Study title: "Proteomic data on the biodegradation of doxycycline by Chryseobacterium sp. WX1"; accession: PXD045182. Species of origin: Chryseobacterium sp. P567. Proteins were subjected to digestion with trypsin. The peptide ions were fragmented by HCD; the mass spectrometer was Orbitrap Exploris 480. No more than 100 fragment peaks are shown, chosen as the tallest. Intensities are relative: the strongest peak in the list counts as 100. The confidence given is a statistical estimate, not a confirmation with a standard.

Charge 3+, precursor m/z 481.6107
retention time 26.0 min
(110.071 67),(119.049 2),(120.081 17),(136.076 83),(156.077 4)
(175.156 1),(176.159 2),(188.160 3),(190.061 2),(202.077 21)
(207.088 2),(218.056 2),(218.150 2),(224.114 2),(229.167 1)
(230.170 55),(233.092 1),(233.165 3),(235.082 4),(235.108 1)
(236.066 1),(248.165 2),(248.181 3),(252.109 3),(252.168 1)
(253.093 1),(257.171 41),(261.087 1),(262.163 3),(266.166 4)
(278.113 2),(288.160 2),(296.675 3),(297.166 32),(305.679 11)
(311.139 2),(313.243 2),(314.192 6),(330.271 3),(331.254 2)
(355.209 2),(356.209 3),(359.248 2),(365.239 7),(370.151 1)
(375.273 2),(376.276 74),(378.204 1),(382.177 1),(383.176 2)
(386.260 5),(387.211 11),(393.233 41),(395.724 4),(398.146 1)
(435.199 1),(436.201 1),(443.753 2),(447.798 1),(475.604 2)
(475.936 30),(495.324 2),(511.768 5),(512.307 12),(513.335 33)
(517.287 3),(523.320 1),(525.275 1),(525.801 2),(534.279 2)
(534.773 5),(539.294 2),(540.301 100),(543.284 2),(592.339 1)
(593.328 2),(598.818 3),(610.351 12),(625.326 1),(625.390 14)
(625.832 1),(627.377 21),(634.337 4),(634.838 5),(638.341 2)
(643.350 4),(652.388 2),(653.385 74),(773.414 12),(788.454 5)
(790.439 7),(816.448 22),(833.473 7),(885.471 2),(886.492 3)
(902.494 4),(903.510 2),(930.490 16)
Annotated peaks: immonium H = 110.071, immonium F = 120.081, immonium Y = 136.076, int(NH-CO) = 224.114, whole tag = 230.170, int(NH) = 252.109, y2++ = 257.171, int(YN) = 278.113, y3-NH3++ = 305.679, y3++ = 314.192, y1-NH3 = 359.248, a1 = 365.239, y1 = 376.276, y4-NH3++ = 387.211, b1 = 393.233, y4++ = 395.724, y5-NH3++ = 443.753, parent-H2O+++ = 475.604, parent-NH3+++ = 475.936, y2-H2O = 495.324, a2 = 512.307, y2 = 513.335, y6-NH3++ = 517.287, b6-H2O++ = 525.275, y6++ = 525.801, b6++ = 534.279, b2 = 540.301, y3-NH3 = 610.351, a3 = 625.390, y3 = 627.377, b3 = 653.385, y4-NH3 = 773.414, a4 = 788.454, y4 = 790.439, b4 = 816.448, y5-NH3 = 886.492, a5 = 902.494, b5 = 930.490
Peptide matches:
1. [TMT6plex]-YFIYNHK[TMT6plex] - firm, 98%
Matched intensity: 81% | Cleavages seen: 6 of 6 | Neutral mass: 1441.810 Da | Residues whose order the peaks leave open: none